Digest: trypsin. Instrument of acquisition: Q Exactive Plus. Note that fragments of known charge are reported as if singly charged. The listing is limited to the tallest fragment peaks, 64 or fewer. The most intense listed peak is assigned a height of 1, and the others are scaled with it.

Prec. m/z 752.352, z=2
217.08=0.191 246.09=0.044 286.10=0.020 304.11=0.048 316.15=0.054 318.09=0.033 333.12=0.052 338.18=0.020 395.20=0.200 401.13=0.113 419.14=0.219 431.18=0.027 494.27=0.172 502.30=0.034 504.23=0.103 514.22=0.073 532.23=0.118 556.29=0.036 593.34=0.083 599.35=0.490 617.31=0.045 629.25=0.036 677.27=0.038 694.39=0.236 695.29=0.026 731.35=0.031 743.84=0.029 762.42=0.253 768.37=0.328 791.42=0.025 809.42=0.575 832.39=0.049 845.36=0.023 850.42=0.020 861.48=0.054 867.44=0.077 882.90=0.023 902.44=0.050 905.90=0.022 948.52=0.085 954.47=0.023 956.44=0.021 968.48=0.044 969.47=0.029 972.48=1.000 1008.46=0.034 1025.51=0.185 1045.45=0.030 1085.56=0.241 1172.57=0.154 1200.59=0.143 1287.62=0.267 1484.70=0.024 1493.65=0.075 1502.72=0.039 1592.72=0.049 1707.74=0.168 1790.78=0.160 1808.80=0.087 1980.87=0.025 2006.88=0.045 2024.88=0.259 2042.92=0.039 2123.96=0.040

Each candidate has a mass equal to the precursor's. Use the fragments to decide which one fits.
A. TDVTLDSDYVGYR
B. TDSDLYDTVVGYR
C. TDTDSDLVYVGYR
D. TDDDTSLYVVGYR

Answer: B
A count of matched b and y ions gives 6 for A, 15 for B, 5 for C and 7 for D.

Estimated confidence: near certain
Labelled peaks: 338.18 = y2 | 395.20 = y3 | 494.27 = y4 | 593.34 = y5 | 694.39 = y6 | 809.42 = y7 | 972.48 = y8 | 1085.56 = y9 | 1200.59 = y10 | 1287.62 = y11 | 217.08 = b2 | 304.11 = b3 | 419.14 = b4 | 532.23 = b5 | 695.29 = b6 | 954.47 = y8-H2O | 286.10 = b3-H2O | 401.13 = b4-H2O | 514.22 = b5-H2O | 677.27 = b6-H2O | 504.23 = a5 | 743.84 = precursor-NH3++ | 316.15 = int. SDL | 318.09 = int. DSD | 431.18 = int. DSDL